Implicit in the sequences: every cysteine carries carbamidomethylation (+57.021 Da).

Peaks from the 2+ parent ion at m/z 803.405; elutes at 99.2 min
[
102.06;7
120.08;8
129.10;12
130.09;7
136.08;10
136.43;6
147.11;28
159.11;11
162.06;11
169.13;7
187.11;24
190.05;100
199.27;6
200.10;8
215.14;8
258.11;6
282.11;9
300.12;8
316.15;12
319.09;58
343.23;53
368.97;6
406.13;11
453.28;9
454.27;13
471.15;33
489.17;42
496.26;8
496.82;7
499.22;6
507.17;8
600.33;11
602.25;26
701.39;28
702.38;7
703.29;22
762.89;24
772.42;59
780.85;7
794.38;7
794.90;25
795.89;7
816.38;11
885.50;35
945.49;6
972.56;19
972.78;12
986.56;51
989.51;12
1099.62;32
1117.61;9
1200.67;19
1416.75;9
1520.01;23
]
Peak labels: imm. E (102.06), y1-H2O (129.10), y1-NH3 (130.09), y1 (147.11), a1 (162.06), b1 (190.05), int. TL (215.14), int. EQ (258.11), b2 (319.09), y3 (343.23), b3 (406.13), y4-H2O (453.28), y4-NH3 (454.27), b4-H2O (489.17), b4 (507.17), y5 (600.33), b5-H2O (602.25), y6 (701.39), b6-H2O (703.29), y7 (772.42), p-NH3 2+ (794.90), b7-H2O (816.38), y8 (885.50), y9 (986.56), y10 (1099.62), y11 (1200.67), y13 (1416.75)
ID: (ac)-M(ox)ESTLTLATEQPVK
Probability correct: 99%
Calculated monoisotopic mass: 1604.7967 Da | Share of listed intensity explained: 70% | Backbone bonds with an ion: 11 of 13 | Species: Homo sapiens

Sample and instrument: This sample is of Homo sapiens origin. The peptides result from digestion with trypsin. Fragmentation was carried out by HCD.